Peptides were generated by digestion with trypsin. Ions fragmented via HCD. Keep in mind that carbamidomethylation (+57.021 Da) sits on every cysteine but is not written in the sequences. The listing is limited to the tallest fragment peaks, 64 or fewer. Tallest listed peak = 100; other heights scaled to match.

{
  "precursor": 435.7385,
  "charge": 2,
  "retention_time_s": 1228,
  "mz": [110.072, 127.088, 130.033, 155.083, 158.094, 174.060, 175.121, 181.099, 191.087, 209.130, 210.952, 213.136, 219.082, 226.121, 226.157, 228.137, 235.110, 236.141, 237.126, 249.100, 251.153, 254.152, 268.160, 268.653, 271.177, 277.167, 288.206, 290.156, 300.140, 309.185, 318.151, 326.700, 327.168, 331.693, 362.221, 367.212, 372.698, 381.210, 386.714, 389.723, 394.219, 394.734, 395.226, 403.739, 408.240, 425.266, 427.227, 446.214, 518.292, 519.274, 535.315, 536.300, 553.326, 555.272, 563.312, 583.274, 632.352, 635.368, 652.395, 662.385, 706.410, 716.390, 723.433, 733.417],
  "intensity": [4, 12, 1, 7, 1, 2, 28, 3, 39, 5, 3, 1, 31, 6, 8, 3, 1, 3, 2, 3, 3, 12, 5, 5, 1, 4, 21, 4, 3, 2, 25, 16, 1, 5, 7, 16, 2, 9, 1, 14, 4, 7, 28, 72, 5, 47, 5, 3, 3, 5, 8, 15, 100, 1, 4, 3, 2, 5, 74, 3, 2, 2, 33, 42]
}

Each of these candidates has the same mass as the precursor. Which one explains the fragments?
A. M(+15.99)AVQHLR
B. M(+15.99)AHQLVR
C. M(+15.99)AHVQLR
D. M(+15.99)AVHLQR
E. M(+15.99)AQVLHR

Candidate A: M(+15.99)AVQHLR.

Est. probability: 99%
Explained peaks: 110.072: Imm-H, 155.083: b(2)-CH4SO+, 158.094: y(1)-NH3+, 175.121: y(1)+, 191.087: a(2)+, 219.082: b(2)+, 228.137: int VQ, 251.153: int HL, 254.152: b(3)-CH4SO+, 268.653: y(4)-NH3++, 271.177: y(2)-NH3+, 277.167: y(4)++, 288.206: y(2)+, 290.156: a(3)+, 300.140: b(3)-H2O+, 318.151: b(3)+, 326.700: y(5)++, 362.221: y(6)++, 403.739: precursor-CH4SO++, 408.240: y(3)-NH3+, 425.266: y(3)+, 427.227: precursor-NH3++, 446.214: b(4)+, 519.274: b(5)-CH4SO+, 535.315: y(4)-H2O+, 536.300: y(4)-NH3+, 553.326: y(4)+, 555.272: a(5)+, 583.274: b(5)+, 635.368: y(5)-NH3+, 652.395: y(5)+, 706.410: y(6)-NH3+, 723.433: y(6)+